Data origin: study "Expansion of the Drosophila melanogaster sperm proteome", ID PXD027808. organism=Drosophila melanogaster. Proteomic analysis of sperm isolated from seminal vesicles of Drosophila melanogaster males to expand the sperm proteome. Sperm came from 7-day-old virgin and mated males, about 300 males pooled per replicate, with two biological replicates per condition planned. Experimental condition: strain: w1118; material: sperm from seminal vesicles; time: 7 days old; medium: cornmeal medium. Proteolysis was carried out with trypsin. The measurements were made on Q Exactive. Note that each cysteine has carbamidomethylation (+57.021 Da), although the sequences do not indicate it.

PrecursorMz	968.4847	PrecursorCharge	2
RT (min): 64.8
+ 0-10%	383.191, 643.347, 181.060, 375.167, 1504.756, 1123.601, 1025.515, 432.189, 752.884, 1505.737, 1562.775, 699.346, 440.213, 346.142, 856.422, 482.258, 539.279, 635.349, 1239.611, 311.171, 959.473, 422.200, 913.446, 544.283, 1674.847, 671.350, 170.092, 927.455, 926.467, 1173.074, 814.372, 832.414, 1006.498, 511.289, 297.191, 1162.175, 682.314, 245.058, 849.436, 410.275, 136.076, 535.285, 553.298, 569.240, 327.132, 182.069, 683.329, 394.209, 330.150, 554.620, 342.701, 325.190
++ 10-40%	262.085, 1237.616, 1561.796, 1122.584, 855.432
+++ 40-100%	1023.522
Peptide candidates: {"NM[Oxidation]IGPGIDVPAPDVNTGPR": "almost certain"}
PTMs: oxidation on M2 | Precursor error: +1.5 ppm | Backbone bonds with an ion: 10 of 18 | Measured neutral mass: 1934.955 Da
Fragment annotation: 245.058 b2-NH3 | 262.085 b2 | 311.171 b3-CH4SO | 375.167 b3 | 383.191 int(PGID) | 432.189 b4 | 482.258 int(PGIDV) | 544.283 y5 | 569.240 b6-NH3 | 635.349 b7-CH4SO | 643.347 y6 | 671.350 a7 | 682.314 b7-NH3 | 699.346 b7 | 752.884 y15²⁺ | 814.372 b8 | 855.432 y8 | 913.446 b9 | 926.467 y9 | 959.473 p-H2O²⁺ | 1006.498 y10-NH3 | 1023.522 y10 | 1122.584 y11 | 1237.616 y12 | 1504.756 y15 | 1561.796 y16